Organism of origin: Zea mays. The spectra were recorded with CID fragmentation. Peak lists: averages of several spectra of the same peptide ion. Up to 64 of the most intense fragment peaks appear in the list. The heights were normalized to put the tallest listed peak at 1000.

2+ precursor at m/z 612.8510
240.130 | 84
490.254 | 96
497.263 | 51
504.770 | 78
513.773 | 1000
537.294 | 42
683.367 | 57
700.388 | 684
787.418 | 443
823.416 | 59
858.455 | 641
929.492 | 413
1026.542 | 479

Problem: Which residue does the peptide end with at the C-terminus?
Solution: Lysine, i.e. K.

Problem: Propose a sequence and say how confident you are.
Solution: {"VVPAASPITNAGK": 0.99}

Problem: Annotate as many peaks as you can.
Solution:
  240.130 int PAA
  490.254 y5
  497.263 int PITNA
  504.770 y11-H2O 2+
  513.773 y11 2+
  537.294 int PAASPI
  683.367 y7-NH3
  700.388 y7
  787.418 y8
  858.455 y9
  929.492 y10
  1026.542 y11

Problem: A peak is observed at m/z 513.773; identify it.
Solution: m/z: 513.773 | Ion: y11 2+ | Description: the last 11 residues (PAASPITNAGK), charge 2+

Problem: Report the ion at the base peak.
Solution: The peak at m/z 513.773 is assigned to y11 2+, which represents the last 11 residues (PAASPITNAGK), charge 2+.